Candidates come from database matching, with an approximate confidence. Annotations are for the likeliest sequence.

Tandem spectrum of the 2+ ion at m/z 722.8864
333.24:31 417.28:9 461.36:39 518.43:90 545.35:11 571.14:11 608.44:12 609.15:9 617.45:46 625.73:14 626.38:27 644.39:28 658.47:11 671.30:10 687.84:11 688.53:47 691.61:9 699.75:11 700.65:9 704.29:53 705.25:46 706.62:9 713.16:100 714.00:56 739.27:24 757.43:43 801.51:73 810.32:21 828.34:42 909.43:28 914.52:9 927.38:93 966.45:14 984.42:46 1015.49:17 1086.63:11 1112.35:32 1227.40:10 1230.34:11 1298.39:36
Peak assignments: 333.24 y3 +DAK | 461.36 y4 +Q | 518.43 y5 +G | 617.45 y6 +V | 688.53 y7 +A | 801.51 y8 +I | 914.52 y9 +I | 1015.49 y10 +T | 1086.63 y11 +A | 608.44 y12^2+ +E | 644.39 b7 | 757.43 b8 +I | 828.34 b9 +A | 927.38 b10 +V | 984.42 b11 +G | 671.30 y7-NH3 | 626.38 b7-H2O | 909.43 b10-H2O | 966.45 b11-H2O
Match: GATEATIIAVGQDAK, confident, 99%
PTMs: none
Molecular formula: C61H105N17O23
Monoisotopic mass: 1443.7569 Da
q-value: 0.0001
Neutral mass: 1443.758 Da
Order taken from the database: G1-T3, D13-K15

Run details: Organisms in this study: Bathymodiolus thermophilus and Bathymodiolus azoricus. Protein digestion was performed with trypsin. The fragment scans are low resolution (about ±0.5 m/z).